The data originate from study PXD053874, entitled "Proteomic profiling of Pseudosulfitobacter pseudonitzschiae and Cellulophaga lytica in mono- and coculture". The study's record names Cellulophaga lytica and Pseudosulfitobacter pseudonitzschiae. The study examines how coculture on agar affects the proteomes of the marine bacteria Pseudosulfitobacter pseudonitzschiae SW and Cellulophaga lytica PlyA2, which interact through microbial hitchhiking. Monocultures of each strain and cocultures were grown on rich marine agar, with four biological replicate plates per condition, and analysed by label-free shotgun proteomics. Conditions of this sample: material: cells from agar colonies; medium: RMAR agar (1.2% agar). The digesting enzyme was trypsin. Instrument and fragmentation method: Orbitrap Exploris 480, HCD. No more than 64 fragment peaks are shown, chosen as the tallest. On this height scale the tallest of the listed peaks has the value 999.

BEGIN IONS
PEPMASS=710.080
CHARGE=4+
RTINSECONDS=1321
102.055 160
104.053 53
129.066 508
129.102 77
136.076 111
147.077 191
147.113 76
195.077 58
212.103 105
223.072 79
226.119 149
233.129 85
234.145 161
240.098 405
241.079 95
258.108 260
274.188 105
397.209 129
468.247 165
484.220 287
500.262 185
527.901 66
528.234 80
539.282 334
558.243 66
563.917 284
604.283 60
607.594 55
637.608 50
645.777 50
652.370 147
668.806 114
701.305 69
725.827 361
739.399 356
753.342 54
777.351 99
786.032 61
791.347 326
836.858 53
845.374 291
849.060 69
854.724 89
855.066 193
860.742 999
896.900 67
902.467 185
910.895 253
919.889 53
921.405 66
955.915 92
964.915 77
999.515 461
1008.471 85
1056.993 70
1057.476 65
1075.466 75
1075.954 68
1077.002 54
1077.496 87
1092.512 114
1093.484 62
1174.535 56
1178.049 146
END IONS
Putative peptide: EQPQTTHADRYHENMPYSIAAYSK (almost certain)
Molecular formula: C123H181N35O41S
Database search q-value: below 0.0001
Taxon: Cellulophaga lytica
Precursor neutral mass: 2836.291 Da
Order taken from the database: E1-Q2, P3-Q4, A8-M15
Annotated peaks: 147.11 is y1, 234.15 is y2, 397.21 is y3, 468.25 is y4, 539.28 is y5, 652.37 is y6, 739.40 is y7, 902.47 is y8, 999.52 is y9, 500.26 is y9++, 1008.47 is y17++, 1077.00 is y18++, 1178.05 is y20++, 860.74 is y22+++, 258.11 is b2, 919.89 is b15++, 1093.48 is b18++, 129.10 is y1-H2O, 240.10 is b2-H2O, 241.08 is b2-NH3, 845.37 is b14-H2O++, 910.90 is b15-H2O++, 102.06 is a1, 226.12 is internal QP, 104.05 is Imm-M, 136.08 is Imm-Y, 1077.50 is y18++ 13C